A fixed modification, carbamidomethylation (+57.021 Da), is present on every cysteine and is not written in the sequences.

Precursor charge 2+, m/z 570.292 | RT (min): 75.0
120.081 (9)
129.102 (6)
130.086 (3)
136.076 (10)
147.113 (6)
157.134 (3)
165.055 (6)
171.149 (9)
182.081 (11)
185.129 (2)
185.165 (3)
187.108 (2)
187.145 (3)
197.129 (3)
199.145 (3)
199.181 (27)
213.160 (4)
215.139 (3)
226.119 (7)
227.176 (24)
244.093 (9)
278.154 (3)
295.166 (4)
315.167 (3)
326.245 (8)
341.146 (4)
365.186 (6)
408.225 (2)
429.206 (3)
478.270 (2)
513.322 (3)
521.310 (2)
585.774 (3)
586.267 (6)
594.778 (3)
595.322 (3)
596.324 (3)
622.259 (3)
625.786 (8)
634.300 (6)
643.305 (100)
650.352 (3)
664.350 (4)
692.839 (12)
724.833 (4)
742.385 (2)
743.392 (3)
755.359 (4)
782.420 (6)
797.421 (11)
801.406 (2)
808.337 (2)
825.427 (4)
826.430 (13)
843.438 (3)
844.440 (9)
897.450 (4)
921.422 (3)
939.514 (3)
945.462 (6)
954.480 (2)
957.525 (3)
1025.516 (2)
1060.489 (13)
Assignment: AGDVFELNFK
Probability correct: 0.90
Calculated monoisotopic mass: 1138.5659 Da
Cleavages seen: 6 of 9
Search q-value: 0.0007
Precursor neutral mass: 1138.569 Da
Cleavage: one end was not made by the enzyme
Stretches of unproven order: A1-D3, N8-F9
Matched peaks: 797.421 y6 | 244.093 b3 | 120.081 immonium F | 129.102 y1-H2O | 147.113 y1 | 650.352 y5 | 130.086 y1-NH3 | 408.225 y3 | 521.310 y4

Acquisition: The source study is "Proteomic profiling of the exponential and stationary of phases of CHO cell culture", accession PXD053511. Organism of origin: Cricetulus griseus. Recorded for this sample: strain: CHO-K1GS (non-antibody producing); material: cell pellet; medium: CD FortiCHO with 4 mM L-glutamine; treatment: cycloheximide before harvest; dose: 100 µg/ml for 5 min; time: 96 h (exponential phase). Protease for the digest: trypsin. MS/MS on Orbitrap Eclipse, fragmentation by HCD.